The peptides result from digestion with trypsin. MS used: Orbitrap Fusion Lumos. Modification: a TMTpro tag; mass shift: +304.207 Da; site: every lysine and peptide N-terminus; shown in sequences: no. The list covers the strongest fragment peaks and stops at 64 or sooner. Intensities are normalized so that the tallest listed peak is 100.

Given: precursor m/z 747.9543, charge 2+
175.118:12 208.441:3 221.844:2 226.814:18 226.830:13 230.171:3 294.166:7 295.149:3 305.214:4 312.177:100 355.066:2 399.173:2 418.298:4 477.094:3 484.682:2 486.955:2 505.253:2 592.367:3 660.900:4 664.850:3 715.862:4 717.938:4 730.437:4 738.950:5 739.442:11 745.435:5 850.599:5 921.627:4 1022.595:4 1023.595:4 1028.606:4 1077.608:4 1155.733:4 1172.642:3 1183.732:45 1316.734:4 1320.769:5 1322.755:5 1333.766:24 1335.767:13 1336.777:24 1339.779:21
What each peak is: y_1 +R = 175.118, y_2 +H = 312.177, y_6 = 1077.608, b_1 +L = 418.298, b_2 +K = 850.599, b_3 +A = 921.627, b_5 +FD = 1183.732, b_5²⁺ = 592.367, b_6 +H = 1320.769, b_6²⁺ = 660.900, y_2-H2O = 294.166, y_2-NH3 = 295.149, a_5 = 1155.733, precursor-H2O²⁺ = 738.950, precursor-NH3²⁺ = 739.442, tag ion = 305.214
Best candidate: LKAFDHR
Conf.: 0.90
Formula: C56[13C]14H113N15[15N]4O16; Monoisotopic mass: 1493.8964 Da; Error: -1.6 ppm; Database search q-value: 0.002; Order taken from the database: F4-D5